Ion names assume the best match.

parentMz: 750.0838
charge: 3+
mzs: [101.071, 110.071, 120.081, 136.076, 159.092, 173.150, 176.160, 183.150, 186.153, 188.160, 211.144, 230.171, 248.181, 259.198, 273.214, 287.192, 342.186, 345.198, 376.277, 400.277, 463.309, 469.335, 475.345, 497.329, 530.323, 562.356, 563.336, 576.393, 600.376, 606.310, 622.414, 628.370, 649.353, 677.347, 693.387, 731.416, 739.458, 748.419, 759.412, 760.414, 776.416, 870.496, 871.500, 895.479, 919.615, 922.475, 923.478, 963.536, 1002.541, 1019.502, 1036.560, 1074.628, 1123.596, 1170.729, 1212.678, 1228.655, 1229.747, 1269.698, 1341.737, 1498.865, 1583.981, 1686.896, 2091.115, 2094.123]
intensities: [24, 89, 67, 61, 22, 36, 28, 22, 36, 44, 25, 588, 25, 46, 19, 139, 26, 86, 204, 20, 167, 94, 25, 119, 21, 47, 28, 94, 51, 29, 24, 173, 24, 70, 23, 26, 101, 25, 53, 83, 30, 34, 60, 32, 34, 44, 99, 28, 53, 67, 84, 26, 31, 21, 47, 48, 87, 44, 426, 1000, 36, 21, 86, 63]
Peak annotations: y1 at 376.277; y2 at 562.356; y3 at 919.615; y5 at 1229.747; b1 at 345.198; b4 at 606.310; b5 at 677.347; b6 at 776.416; b8 at 1019.502; b11 at 1686.896; a5 at 649.353; a6 at 748.419; Q immonium at 101.071; F immonium at 120.081; Y immonium at 136.076; W immonium at 159.092; whole tag at 230.171
Leading candidate: [TMT6plex]-DFGGAVQDYFK[TMT6plex]WK[TMT6plex] (secure, 99%)
Modifications: a TMT 6/10/11-plex tag on the N-terminus, a TMT 6/10/11-plex tag on K11 and a TMT 6/10/11-plex tag on K13
Calculated monoisotopic mass: 2247.2297 Da
Precursor error: -0.0 ppm
Share of listed intensity explained: 28%
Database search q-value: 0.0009
Precursor neutral mass: 2247.230 Da

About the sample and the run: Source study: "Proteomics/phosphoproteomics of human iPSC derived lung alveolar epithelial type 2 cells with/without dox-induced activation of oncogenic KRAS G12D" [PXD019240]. The analysed material came from Homo sapiens. The sample: strain: iPSC line with NKX2-1 GFP and SFTPC tdTomato reporters; material: iPSC-derived alveolar epithelial type 2 cells; genotype: doxycycline-inducible KRAS G12D in AAVS1; extract: whole proteome; tmt mix: doxycycline vs vehicle. Digest: trypsin. Instrument = Q Exactive HF-X. Where isotope peaks gave a fragment's charge, it was converted to its singly charged m/z.